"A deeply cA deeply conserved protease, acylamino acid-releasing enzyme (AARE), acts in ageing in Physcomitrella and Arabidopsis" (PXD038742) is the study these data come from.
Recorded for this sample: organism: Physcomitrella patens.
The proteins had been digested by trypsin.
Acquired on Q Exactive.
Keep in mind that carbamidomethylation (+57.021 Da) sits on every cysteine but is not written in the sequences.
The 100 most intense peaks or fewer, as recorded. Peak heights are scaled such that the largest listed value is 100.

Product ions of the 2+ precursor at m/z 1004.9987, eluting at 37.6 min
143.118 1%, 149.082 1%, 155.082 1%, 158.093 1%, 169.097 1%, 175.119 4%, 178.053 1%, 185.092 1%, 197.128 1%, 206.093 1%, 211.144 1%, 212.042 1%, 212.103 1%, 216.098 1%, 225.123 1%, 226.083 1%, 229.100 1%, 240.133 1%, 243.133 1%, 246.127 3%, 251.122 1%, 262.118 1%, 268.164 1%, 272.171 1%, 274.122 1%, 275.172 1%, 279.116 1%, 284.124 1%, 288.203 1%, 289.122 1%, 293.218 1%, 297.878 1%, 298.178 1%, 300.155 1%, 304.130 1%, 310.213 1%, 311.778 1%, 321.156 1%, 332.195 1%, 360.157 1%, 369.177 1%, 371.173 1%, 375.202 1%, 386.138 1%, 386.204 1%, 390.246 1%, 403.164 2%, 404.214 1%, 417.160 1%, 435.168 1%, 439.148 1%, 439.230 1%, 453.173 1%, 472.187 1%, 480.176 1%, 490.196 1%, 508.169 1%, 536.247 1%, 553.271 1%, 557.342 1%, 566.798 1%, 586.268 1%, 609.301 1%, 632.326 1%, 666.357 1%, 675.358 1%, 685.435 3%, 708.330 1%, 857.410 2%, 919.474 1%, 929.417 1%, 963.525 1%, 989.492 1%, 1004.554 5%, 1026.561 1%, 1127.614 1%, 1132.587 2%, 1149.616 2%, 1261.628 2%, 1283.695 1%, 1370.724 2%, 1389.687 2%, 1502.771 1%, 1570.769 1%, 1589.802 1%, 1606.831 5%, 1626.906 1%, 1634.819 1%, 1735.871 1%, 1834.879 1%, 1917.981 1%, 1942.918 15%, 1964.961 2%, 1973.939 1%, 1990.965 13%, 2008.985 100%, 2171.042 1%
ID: CLESLQENVNRLNTYR [probable]
Formula: C83H137N27O29S; Theoretical neutral mass: 2007.9796 Da; Precursor mass error: +1.6 ppm; Explained intensity: 66%; Bond coverage: 8 of 15; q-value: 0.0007; Measured neutral mass: 2007.983 Da; Stretches of unproven order: C1-L2, L5-E7, N8-R11, T14-Y15
What each peak is:
ion	m/z
y1	175.119
y3	439.230
y4	553.271
y5	666.357
y9	1149.616
y13	1606.831
y14	1735.871
b2	274.122
b3	403.164
b4	490.196
b13	1570.769
b15	1834.879
y1-NH3	158.093
y2-NH3	321.156
y4-NH3	536.247
y7-NH3	919.474
y9-NH3	1132.587
y9-NH3^2	566.798
y10-NH3	1261.628
y11-NH3	1389.687
y12-NH3	1502.771
y13-NH3	1589.802
b4-H2O	472.187
a2	246.127
p	2008.985